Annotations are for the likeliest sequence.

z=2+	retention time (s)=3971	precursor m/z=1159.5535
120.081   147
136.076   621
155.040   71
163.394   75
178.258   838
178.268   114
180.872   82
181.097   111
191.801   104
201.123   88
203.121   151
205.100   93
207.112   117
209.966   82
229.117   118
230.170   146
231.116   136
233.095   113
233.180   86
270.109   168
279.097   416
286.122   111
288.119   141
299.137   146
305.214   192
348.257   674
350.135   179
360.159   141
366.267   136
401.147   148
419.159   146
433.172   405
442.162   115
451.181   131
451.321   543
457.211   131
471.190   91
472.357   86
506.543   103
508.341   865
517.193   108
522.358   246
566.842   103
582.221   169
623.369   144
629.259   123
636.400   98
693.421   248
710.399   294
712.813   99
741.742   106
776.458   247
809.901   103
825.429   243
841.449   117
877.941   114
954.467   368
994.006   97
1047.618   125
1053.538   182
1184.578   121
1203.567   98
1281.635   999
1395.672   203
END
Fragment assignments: 451.321: y1 +K(tmtpro) | 508.341: y2 +G | 623.369: y3 +D | 710.399: y4 +S | 825.429: y5 +D | 954.467: y6 +E | 1053.538: y7 +V | 1184.578: y8 +M | 1281.635: y9 +P | 1395.672: y10 +N | 279.097: b2 +YD | 350.135: b3 +A | 451.181: b4 +T | 582.221: b5 +M | 433.172: b4-18 | 201.123: int VE-28 | 203.121: int MV-28 | 205.100: int TM-28 | 229.117: int VE | 231.116: int MV | 233.095: int TM | 270.109: int DAT-18 | 288.119: int DAT | 360.159: int MVE | 419.159: int DATM | 457.211: int PMVE | 136.076: imm(Y) | 305.214: tag ion
Putative IDs:
#1 YDATMVEINPMVEDSDGK(tmtpro) (99%)
Mods: a TMTpro tag on K18; Monoisotopic mass: 2317.0779 Da; Precursor error: +6.3 ppm; Share of listed intensity explained: 57%; Backbone bonds with an ion: 14 of 17; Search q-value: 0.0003; Source protein: Succinate--CoA ligase [ADP-forming] subunit beta, mitochondrial (Sucla2, Q9Z2I9); Position in protein: 250-267; Protein's organism: Mus musculus

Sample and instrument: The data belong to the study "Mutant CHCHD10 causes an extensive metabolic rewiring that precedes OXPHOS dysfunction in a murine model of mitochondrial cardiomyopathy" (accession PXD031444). Source organism: Mus musculus. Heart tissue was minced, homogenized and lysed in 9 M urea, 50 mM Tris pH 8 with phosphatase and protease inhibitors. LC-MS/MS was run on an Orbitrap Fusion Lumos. Sample conditions: material: heart. Protease for the digest: trypsin. Mass spectrometer Orbitrap Fusion Lumos, fragmentation HCD.